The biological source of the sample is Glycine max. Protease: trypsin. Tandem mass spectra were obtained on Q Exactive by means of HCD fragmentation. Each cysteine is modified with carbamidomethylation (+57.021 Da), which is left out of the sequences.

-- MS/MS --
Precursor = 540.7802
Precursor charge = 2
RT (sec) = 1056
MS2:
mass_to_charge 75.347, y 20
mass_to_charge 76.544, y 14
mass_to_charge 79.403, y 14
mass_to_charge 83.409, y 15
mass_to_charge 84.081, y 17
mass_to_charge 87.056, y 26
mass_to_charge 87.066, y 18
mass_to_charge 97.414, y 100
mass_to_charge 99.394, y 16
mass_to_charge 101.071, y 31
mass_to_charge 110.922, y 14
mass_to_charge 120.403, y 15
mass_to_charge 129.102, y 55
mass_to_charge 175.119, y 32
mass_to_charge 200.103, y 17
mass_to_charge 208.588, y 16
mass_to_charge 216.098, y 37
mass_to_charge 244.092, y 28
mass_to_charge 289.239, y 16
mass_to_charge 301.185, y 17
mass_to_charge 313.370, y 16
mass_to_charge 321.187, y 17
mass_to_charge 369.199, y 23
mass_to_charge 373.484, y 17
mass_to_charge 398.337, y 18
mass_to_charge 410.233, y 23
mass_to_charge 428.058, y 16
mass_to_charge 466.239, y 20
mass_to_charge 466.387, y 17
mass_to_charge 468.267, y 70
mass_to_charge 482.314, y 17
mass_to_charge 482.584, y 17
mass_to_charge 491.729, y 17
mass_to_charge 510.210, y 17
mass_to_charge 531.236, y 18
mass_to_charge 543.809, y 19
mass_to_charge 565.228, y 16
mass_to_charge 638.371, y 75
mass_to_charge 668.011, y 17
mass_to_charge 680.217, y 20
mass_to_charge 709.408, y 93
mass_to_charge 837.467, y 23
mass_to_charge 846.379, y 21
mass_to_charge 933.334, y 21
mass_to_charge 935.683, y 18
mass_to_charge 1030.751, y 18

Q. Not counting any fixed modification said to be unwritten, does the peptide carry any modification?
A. No, there is none to report.

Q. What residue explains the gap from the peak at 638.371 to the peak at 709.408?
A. Measured gap 71.037 versus residue mass 71.037: a match to alanine (A).

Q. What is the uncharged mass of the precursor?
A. Taking the proton mass 1.00728 off the m/z and then multiplying by 2 gives 1079.546 Da.

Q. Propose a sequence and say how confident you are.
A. NEQAGLVGHR
Match probability: 0.99
Other contenders: nothing close

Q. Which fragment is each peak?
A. 709.408 = y7, 638.371 = y6, 468.267 = y4, 216.098 = a2, 175.119 = y1, 101.071 = Imm-Q, 244.092 = b2, 87.056 = a1, 837.467 = y8, 369.199 = y3

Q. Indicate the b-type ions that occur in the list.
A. b2.

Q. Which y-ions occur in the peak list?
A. y1, y3, y4, y6, y7 and y8.

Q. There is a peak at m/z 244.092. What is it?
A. The ion observed at m/z 244.092 is b2. It represents the first 2 residues (NE), charge 1+.